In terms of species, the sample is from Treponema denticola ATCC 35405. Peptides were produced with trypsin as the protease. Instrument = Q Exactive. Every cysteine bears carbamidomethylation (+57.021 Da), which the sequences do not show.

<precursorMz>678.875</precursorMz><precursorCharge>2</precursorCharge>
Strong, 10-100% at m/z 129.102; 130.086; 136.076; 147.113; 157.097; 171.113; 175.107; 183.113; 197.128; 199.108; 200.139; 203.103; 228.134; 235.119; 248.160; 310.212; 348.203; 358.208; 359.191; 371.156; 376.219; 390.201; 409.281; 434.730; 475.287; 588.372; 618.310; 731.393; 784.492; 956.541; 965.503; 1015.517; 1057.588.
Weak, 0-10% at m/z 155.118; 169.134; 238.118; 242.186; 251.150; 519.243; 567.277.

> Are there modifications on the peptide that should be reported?
The answer is no.

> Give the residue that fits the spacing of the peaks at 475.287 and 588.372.
The distance between the peaks is 113.085, which fits the residue mass of leucine or isoleucine (L/I), 113.084.

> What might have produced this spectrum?
TTPTGDPVIVQTK
Reliability: firm, 99%

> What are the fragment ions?
129.102 y1-18, 130.086 y1-17, 147.113 y1, 175.107 a2, 203.103 b2, 248.160 y2, 310.212 internal-PVI, 358.208 y3-18, 359.191 y3-17, 371.156 internal-PTGD, 376.219 y3, 409.281 internal-PVIV, 475.287 y4, 567.277 internal-PTGDPV, 588.372 y5, 784.492 y7, 956.541 y9, 1057.588 y10

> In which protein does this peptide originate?
HD domain protein (TDE_1256, Q73N99), residues 357 to 369.